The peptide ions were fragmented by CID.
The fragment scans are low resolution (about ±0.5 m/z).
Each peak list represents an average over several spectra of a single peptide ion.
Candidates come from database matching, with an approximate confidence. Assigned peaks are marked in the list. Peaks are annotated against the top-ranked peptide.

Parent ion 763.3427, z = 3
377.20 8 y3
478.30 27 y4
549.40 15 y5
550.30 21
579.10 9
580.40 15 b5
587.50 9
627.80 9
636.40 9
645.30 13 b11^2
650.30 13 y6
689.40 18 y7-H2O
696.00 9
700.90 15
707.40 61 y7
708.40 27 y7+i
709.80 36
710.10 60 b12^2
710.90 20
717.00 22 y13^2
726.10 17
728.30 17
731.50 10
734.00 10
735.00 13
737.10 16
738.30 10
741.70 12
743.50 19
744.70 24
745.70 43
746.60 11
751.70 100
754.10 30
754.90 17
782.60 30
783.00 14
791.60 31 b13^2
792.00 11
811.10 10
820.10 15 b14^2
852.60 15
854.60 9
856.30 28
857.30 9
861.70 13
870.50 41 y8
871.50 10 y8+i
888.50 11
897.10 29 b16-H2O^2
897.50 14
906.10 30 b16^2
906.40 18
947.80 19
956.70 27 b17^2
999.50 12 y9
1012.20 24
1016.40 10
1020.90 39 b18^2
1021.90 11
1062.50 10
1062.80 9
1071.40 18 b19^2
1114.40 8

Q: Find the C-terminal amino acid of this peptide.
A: Lysine, K.

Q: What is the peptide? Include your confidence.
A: NHNTLYIC[+57.0215]GTDEYGTATETK
Chance of being right: 0.99
Close rivals: none

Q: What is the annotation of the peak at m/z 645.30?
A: At m/z 645.30: b11^2, corresponding to the first 11 residues (NHNTLYICGTD), charge 2+.